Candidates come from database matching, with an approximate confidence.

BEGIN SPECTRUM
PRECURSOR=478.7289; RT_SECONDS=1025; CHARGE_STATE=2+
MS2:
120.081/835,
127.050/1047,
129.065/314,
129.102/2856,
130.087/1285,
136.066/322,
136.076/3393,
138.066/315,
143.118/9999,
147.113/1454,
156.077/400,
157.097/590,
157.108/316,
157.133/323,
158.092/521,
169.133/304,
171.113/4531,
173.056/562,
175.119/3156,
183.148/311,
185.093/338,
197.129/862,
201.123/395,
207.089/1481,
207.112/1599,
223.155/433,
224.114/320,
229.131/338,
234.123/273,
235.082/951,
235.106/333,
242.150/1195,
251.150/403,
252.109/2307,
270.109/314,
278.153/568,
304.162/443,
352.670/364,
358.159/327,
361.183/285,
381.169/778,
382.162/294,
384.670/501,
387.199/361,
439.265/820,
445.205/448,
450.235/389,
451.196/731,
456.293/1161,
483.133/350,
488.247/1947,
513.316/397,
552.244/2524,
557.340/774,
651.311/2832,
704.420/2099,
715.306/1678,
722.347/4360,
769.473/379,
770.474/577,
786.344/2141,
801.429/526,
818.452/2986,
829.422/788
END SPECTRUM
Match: GLAYTM[Oxidation]ER
Confidence in the match: near certain
Mods: oxidation on M6
Formula: C40H65N11O14S
Monoisotopic mass: 955.4433 Da
Mass error: -0.1 ppm
Intensity explained: 56%
Cleavages seen: 6 of 7
Protein match: Glutamate dehydrogenase 1, mitochondrial (Glud1, P26443)
Residues: 509-516
Measured neutral mass: 955.443 Da
Peptide ends: one end was not made by the enzyme
Order not shown by the fragments: G1-L2
Identified fragments: immonium Y = 136.076 | a2 = 143.118 | y1-H2O = 157.108 | y1-NH3 = 158.092 | b2 = 171.113 | y1 = 175.119 | internal AY-CO = 207.112 | internal AY = 235.106 | b3 = 242.150 | y2 = 304.162 | y5++ = 358.159 | y6-H2O++ = 384.670 | b4-H2O = 387.199 | y3 = 451.196 | b5-H2O = 488.247 | y4 = 552.244 | y5-CH4SO = 651.311 | y5 = 715.306 | y6-CH4SO = 722.347 | y6 = 786.344

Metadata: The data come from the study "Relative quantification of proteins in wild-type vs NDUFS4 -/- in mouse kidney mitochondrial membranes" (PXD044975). Organism(s): Mus musculus. Experimental condition: material: kidney mitochondrial membranes; genotype: wild type; health: healthy; time: age 4-5 weeks. The proteins underwent trypsin digestion. Instrument and fragmentation method: Q Exactive HF, HCD.